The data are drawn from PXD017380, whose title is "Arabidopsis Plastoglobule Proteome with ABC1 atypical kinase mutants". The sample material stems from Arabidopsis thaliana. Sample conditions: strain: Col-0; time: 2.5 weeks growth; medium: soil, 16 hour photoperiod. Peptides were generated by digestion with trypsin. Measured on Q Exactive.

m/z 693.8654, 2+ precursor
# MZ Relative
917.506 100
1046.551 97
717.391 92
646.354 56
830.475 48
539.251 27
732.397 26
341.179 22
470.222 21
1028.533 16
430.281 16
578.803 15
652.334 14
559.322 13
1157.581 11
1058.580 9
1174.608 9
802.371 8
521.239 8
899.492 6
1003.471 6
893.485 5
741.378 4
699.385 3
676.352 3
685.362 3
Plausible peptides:
* (+27.99)-ALQESLASELAAR - good, 90%
Mods: formylation on the N-terminus
Theoretical neutral mass: 1385.7151 Da
Error: +0.9 ppm
Bonds covered: 8 of 12
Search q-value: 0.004
Precursor neutral mass: 1385.716 Da
Marked peaks: 430.281 -> y(4), 559.322 -> y(5), 646.354 -> y(6), 717.391 -> y(7), 830.475 -> y(8), 917.506 -> y(9), 1046.551 -> y(10), 1174.608 -> y(11), 341.179 -> b(3), 470.222 -> b(4), 741.378 -> b(7), 699.385 -> y(7)-H2O, 899.492 -> y(9)-H2O, 1028.533 -> y(10)-H2O, 1157.581 -> y(11)-NH3, 578.803 -> y(11)-H2O++, 539.251 -> b(5)-H2O, 652.334 -> b(6)-H2O